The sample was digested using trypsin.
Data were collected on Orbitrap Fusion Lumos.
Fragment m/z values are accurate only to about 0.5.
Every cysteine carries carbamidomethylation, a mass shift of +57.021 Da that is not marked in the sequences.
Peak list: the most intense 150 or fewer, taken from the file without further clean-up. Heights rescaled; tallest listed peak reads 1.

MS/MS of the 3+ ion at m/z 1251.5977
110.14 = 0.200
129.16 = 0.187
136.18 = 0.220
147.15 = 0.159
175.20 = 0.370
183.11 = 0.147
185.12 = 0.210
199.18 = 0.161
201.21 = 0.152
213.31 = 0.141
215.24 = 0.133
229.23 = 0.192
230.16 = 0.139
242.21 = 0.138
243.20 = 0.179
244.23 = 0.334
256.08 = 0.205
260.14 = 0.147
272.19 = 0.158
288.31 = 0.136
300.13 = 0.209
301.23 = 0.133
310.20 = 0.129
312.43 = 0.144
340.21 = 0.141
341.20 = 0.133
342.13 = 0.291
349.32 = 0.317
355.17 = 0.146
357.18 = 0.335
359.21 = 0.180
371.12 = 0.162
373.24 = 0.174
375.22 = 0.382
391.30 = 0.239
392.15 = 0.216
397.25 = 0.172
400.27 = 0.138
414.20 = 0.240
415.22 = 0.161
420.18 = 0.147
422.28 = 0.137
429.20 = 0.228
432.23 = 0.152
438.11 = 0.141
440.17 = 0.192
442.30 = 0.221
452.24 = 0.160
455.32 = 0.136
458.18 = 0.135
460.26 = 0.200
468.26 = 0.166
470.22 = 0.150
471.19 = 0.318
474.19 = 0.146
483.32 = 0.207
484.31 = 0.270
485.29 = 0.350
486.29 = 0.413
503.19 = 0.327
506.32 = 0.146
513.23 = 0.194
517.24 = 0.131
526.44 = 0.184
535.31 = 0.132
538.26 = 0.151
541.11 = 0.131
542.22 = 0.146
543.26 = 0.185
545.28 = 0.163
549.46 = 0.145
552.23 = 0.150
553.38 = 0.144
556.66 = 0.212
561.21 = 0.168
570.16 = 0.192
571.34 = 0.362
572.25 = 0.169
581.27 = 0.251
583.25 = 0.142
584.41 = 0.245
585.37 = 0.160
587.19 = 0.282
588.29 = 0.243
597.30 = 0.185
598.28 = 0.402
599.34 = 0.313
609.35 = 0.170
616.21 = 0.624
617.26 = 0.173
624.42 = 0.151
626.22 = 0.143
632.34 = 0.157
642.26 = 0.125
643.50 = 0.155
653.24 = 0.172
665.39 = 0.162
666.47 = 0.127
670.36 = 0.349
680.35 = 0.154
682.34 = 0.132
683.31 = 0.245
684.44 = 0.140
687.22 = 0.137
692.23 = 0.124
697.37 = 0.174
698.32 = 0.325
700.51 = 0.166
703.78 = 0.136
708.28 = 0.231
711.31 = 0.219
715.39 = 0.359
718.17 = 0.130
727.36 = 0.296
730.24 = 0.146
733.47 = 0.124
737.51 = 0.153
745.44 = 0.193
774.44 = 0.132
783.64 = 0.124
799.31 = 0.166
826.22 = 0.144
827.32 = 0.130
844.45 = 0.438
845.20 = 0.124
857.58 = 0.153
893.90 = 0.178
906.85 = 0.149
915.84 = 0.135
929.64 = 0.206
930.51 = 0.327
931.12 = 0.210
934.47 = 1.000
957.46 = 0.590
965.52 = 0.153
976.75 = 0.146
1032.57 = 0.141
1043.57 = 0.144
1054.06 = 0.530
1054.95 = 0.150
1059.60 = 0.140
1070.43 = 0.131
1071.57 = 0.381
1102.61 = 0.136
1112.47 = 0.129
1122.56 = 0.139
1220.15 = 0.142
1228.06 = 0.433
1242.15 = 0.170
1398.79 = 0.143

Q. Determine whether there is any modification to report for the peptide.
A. Modifications to report: none.

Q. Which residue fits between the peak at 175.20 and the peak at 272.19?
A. The difference is 96.99, which corresponds to proline (P), residue mass 97.05.

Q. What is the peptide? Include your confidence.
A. SGDDQLVEIIEVPNHPWFVACQFHPEFTSTPR
Posterior probability: 0.99
Alternatives: none close

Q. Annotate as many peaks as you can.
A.
y1 175.20
y2 272.19
y3 373.24
y4 460.26
y8 934.47
y9 1071.57
y17++ 1054.06
y18++ 1122.56
y20++ 1228.06
y23++ 1398.79
b3 260.14
b4 375.22
b5 503.19
b6 616.21
b7 715.39
b8 844.45
b9 957.46
b17++ 965.52
y4-H2O 442.30
b4-H2O 357.18
b6-H2O 598.28
b7-NH3 or b13++ 698.32
immonium H 110.14
b6 isotope 617.26